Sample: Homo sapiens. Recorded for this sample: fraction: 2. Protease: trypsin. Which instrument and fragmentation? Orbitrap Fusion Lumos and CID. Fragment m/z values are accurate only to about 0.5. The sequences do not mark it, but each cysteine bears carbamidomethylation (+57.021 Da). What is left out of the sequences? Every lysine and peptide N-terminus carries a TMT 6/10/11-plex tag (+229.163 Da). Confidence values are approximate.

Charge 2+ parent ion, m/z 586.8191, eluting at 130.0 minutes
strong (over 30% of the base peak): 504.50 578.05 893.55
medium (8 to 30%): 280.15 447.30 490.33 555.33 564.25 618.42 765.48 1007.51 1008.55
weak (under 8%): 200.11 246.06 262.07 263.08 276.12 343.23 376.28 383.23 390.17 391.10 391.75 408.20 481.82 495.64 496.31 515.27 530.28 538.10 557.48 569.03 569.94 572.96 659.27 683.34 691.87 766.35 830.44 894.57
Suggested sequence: IFQFQNF
Chance of being right: 0.99
Mods: only the fixed ones
Calculated monoisotopic mass: 1171.6229 Da
Backbone bonds with an ion: 6 of 6
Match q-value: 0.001
From protein: Pre-rRNA-processing protein TSR1 homolog (TSR1, Q2NL82)
Residues: 527-533
Organism: Homo sapiens
Termini: one end was not made by the enzyme
Annotation: 280.15 -> y2, 408.20 -> y3, 555.33 -> y4, 683.34 -> y5, 830.44 -> y6, 343.23 -> b1, 490.33 -> b2, 618.42 -> b3, 765.48 -> b4, 893.55 -> b5, 1007.51 -> b6, 262.07 -> y2-H2O, 263.08 -> y2-NH3, 390.17 -> y3-H2O, 578.05 -> p-H2O^2+, 766.35 -> b4 isotope, 894.57 -> b5 isotope